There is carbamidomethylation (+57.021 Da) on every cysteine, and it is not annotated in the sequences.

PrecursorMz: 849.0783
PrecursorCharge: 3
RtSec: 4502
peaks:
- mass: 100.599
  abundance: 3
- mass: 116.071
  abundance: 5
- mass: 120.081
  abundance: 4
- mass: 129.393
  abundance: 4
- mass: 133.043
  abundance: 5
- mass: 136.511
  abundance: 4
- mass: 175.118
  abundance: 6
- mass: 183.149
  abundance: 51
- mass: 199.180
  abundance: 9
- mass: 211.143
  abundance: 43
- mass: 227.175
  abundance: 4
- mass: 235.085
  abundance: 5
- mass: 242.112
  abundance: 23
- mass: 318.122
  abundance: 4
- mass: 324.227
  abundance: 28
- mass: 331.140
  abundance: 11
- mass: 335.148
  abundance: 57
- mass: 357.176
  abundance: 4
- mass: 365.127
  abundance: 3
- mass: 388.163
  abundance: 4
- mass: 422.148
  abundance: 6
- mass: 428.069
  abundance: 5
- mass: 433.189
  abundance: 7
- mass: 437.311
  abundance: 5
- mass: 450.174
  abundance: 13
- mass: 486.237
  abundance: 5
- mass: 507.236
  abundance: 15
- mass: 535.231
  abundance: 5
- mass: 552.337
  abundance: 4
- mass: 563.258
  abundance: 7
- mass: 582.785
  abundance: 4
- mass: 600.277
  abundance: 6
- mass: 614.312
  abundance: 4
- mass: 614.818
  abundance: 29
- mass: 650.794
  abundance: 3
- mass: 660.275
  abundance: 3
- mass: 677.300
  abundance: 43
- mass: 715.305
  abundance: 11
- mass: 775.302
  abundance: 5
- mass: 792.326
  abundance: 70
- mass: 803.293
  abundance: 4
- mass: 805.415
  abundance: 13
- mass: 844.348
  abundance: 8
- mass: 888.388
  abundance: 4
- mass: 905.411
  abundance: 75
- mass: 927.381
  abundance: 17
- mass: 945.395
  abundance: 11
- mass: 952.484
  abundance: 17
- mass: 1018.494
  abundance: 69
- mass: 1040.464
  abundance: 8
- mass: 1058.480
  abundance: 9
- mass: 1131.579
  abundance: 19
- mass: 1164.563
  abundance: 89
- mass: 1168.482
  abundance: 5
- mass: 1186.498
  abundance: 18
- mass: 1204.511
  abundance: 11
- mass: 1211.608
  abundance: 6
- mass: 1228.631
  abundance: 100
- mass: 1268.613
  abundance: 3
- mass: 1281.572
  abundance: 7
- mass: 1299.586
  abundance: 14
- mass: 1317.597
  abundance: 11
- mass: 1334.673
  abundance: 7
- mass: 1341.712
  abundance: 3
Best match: ASTAGSLM[Oxidation]N[Ammonia-loss]DEKLPILIDNLDCR - 50%
Matched peaks: immonium C(cam) at 133.043; y1 at 175.118; LP-CO internal at 183.149; IL-CO internal at 199.180; LP internal at 211.143; IL internal at 227.175; b3-H2O at 242.112; y2-NH3 at 318.122; LPI internal at 324.227; y2 at 335.148; LPIL internal at 437.311; y3 at 450.174; PILID internal at 552.337; y4 at 563.258; y10++ at 614.818; y5-NH3 at 660.275; y5 at 677.300; y6-NH3 at 775.302; y6 at 792.326; y7-NH3 at 888.388; y7 at 905.411; y8 at 1018.494; y9 at 1131.579; b12-H2O at 1186.498; b12 at 1204.511; y10-NH3 at 1211.608; y10 at 1228.631; b13-H2O at 1299.586; b13 at 1317.597; y11 at 1341.712

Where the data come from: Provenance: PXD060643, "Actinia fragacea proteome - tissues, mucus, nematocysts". Sample origin: Actinia fragacea. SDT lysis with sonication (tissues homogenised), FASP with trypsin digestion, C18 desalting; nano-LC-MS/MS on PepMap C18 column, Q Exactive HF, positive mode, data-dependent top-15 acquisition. The sample: extract: SDT buffer protein extract, trypsin digest. The peptides result from digestion with trypsin. Fragmentation by HCD; spectra measured on Q Exactive HF.